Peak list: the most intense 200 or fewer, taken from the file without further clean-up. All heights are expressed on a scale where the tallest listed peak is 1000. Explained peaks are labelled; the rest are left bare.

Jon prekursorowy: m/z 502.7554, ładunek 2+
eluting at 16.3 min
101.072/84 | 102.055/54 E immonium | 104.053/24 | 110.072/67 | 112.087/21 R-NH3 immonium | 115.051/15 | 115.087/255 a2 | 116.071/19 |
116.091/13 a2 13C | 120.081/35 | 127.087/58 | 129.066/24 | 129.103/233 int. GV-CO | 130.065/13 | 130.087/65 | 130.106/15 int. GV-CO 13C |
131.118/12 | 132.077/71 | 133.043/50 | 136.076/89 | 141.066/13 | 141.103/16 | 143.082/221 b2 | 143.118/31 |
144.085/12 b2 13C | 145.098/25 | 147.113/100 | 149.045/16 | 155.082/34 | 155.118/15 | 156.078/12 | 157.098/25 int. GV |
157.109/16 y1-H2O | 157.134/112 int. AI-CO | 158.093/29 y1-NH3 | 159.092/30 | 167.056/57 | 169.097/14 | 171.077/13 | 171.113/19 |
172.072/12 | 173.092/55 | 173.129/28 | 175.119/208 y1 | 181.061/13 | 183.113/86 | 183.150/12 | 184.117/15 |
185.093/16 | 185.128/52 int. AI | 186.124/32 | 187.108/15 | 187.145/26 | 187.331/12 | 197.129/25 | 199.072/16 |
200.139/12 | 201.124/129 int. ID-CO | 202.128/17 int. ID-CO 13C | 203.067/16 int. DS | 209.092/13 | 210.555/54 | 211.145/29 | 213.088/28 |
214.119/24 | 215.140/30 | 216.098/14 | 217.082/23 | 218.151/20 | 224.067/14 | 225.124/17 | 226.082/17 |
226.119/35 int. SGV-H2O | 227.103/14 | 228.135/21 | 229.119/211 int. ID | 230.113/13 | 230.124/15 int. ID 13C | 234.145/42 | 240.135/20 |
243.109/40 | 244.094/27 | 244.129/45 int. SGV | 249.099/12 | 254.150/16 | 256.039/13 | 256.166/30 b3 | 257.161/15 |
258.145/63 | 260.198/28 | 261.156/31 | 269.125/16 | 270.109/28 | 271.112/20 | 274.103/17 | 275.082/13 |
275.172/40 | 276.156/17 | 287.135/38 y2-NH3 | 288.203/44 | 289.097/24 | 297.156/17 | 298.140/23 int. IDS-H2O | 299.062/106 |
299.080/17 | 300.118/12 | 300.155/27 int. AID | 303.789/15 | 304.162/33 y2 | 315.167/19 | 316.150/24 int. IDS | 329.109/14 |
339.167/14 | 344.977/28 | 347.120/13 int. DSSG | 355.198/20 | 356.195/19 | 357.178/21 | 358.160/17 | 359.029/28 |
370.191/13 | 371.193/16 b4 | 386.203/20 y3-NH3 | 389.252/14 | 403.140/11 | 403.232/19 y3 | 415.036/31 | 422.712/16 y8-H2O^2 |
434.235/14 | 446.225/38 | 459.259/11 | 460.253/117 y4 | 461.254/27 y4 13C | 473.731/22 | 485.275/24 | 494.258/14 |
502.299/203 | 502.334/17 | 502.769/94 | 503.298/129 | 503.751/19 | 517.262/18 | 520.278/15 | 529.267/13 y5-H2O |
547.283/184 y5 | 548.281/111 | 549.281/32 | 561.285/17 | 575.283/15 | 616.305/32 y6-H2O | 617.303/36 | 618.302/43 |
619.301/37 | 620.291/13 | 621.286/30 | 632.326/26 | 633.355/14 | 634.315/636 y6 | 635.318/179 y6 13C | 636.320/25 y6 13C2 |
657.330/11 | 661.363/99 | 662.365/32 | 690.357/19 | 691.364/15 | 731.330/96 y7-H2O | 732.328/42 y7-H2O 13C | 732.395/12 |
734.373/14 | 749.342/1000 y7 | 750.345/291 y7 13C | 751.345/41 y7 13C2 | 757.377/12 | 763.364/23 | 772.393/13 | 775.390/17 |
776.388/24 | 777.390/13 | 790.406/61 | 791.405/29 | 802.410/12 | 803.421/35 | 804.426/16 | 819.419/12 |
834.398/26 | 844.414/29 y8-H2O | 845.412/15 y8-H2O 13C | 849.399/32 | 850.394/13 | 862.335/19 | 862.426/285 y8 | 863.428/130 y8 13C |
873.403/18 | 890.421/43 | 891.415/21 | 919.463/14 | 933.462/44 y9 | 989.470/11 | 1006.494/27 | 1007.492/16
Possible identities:
1. AAIDSSGVER (confidence 99%)
Modified residues: none; Mass error: +2.8 ppm; Bond coverage: 9 of 9; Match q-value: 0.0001; Observed mass: 1003.496 Da; Termini: one end was not made by the enzyme

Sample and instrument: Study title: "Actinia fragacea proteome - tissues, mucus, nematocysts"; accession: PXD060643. Derived from Actinia fragacea. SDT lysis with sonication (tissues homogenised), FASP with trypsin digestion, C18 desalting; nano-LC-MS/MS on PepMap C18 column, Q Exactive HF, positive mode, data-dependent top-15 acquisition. Sample conditions: extract: SDT buffer protein extract, trypsin digest. Digestion: trypsin. MS/MS on Q Exactive HF, fragmentation by HCD.